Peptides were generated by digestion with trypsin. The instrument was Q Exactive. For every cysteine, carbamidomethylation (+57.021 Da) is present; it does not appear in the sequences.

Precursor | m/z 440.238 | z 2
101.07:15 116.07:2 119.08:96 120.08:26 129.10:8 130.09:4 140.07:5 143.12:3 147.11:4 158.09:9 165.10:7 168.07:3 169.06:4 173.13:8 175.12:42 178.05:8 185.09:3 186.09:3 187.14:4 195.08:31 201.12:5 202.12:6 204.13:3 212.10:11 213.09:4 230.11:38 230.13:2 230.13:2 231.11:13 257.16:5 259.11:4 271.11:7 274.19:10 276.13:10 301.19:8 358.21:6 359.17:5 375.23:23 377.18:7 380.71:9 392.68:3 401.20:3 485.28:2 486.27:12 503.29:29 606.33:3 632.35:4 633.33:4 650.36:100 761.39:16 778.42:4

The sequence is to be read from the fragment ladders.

Since the precursor at m/z 440.238 has charge 2+, its neutral mass is 878.461 Da.

y ions: C-terminus first, starting mass water plus a proton (19.018):
y1 175.12: +156.10 = R
y2 274.19: +99.07 = V
y3 375.23: +101.04 = T
y4 503.29: +128.06 = Q
y5 650.36: +147.07 = F
y6 778.42: +128.06 = Q
The last y ion falls 101.05 short of MH+, which corresponds to T

The b ladder begins at 1.007 (a proton) and is read from the N-terminus:
b2 230.11: +229.10 = a gap that fits Q + T (order open)
b3 377.18: +147.07 = F

So the match is TQFQTVR, and its mass works out to 878.461 Da.

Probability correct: 99%
Annotated peaks: y1 at 175.12; y2 at 274.19; y3 at 375.23; y4 at 503.29; y5 at 650.36; y6 at 778.42; b2 at 230.11; b3 at 377.18; y1-NH3 at 158.09; y2-NH3 at 257.16; y3-NH3 at 358.21; y4-H2O at 485.28; y4-NH3 at 486.27; y5-H2O at 632.35; y5-NH3 at 633.33; y6-NH3 at 761.39; y6-H2O^2+ at 380.71; b2-H2O at 212.10; b2-NH3 at 213.09; b3-H2O at 359.17; a2 at 202.12; internal-TV-CO at 173.13; internal-TV at 201.12; internal-QF at 276.13; immonium Q at 101.07; immonium F at 120.08